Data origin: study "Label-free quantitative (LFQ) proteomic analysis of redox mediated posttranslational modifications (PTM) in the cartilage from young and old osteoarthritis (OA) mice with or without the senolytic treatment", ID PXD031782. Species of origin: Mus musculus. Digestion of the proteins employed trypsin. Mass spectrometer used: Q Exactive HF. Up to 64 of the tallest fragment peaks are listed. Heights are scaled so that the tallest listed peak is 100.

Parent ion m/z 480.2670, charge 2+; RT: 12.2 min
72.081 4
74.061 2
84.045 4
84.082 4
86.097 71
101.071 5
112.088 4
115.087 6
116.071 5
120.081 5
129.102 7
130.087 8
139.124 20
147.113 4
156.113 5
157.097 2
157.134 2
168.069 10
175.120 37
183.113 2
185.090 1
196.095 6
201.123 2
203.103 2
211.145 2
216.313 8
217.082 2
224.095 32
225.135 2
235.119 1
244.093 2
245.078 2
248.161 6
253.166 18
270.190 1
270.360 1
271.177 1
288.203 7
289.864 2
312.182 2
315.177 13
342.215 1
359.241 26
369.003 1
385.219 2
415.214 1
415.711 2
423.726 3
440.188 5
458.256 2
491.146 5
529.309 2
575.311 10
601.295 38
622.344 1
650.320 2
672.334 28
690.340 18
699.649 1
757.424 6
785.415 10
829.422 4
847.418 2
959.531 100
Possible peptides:
* IRDTDALR	very strong
PTMs: none
Chemical formula: C39H70N14O14
Calculated monoisotopic mass: 958.5196 Da
Backbone bonds with an ion: 6 of 7
Protein: Chondroadherin (Chad, O55226)
Organism: Mus musculus
Order not fixed by the main ion series: T4-D5
What each peak is:
72.081 4 ?
74.061 2 T immonium
84.045 4 ?
84.082 4 ?
86.097 71 L/I immonium
101.071 5 ?
112.088 4 R-NH3 immonium
115.087 6 ?
116.071 5 ?
120.081 5 ?
129.102 7 ?
130.087 8 ?
139.124 20 ?
147.113 4 ?
156.113 5 ?
157.097 2 ?
157.134 2 ?
168.069 10 ?
175.120 37 y1
183.113 2 ?
185.090 1 ?
196.095 6 ?
201.123 2 ?
203.103 2 ?
211.145 2 ?
216.313 8 ?
217.082 2 DT internal
224.095 32 ?
225.135 2 ?
235.119 1 ?
244.093 2 ?
245.078 2 ?
248.161 6 ?
253.166 18 b2-NH3
270.190 1 b2
270.360 1 ?
271.177 1 y2-NH3
288.203 7 y2
289.864 2 ?
312.182 2 ?
315.177 13 ?
342.215 1 y3-NH3
359.241 26 y3
369.003 1 ?
385.219 2 b3
415.214 1 y7-NH3++
415.711 2 ?
423.726 3 y7++
440.188 5 ?
458.256 2 ?
491.146 5 ?
529.309 2 ?
575.311 10 y5
601.295 38 b5
622.344 1 ?
650.320 2 ?
672.334 28 b6
690.340 18 y6
699.649 1 ?
757.424 6 a7
785.415 10 b7
829.422 4 y7-NH3
847.418 2 ?
959.531 100 p